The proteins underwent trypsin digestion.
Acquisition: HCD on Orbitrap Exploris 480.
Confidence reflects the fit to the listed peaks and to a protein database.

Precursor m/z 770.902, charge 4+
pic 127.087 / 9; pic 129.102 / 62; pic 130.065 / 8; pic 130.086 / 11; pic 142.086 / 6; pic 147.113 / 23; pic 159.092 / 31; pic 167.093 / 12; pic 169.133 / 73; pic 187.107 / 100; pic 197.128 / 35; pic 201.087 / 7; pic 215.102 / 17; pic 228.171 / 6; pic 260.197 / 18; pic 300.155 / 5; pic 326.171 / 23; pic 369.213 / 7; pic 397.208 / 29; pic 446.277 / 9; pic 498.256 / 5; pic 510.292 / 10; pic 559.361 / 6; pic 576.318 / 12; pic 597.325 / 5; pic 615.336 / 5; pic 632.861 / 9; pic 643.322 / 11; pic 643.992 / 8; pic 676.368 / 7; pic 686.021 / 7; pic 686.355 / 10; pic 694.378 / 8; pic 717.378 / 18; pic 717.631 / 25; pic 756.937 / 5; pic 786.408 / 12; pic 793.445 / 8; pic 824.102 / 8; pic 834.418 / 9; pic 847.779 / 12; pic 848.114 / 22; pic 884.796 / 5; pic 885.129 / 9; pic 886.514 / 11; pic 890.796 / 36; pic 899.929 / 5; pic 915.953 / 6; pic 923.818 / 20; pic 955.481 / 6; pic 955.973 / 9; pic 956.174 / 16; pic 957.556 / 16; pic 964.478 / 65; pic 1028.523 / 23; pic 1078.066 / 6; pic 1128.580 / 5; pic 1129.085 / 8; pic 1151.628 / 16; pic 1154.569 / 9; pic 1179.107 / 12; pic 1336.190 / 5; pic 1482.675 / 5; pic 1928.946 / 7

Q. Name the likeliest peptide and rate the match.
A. DVPVEALTTVKPYC[Carbamidomethyl]NEIH[Carbamidomethyl]AQAQLWLK (good)

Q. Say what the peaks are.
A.
m/z 129.102: y_1-H2O
m/z 130.086: y_1-NH3
m/z 147.113: y_1
m/z 159.092: Imm-W
m/z 169.133: int. VP-CO
m/z 187.107: a_2
m/z 197.128: int. VP
m/z 201.087: int. EA
m/z 215.102: b_2
m/z 228.171: int. VK
m/z 260.197: y_2
m/z 300.155: int. VEA
m/z 326.171: int. PVE
m/z 397.208: int. PVEA
m/z 446.277: y_3
m/z 510.292: int. PVEAL
m/z 559.361: y_4
m/z 576.318: y_9²⁺
m/z 632.861: y_10²⁺
m/z 643.322: y_15³⁺
m/z 686.021: y_16³⁺
m/z 686.355: y_16³⁺ isotope
m/z 717.378: y_24⁴⁺
m/z 717.631: y_24⁴⁺ isotope
m/z 786.408: y_19³⁺
m/z 824.102: y_20³⁺
m/z 834.418: y_13²⁺
m/z 847.779: y_21³⁺
m/z 848.114: y_21³⁺ isotope
m/z 886.514: y_7
m/z 890.796: y_22³⁺
m/z 899.929: b_16-H2O²⁺
m/z 915.953: y_14²⁺
m/z 923.818: y_23³⁺
m/z 955.481: y_15-H2O²⁺
m/z 955.973: y_15-NH3²⁺
m/z 956.174: y_24³⁺
m/z 957.556: y_8
m/z 964.478: y_15²⁺
m/z 1028.523: y_16²⁺
m/z 1078.066: y_17²⁺
m/z 1128.580: y_18²⁺
m/z 1129.085: y_18²⁺ isotope
m/z 1151.628: y_9
m/z 1179.107: y_19²⁺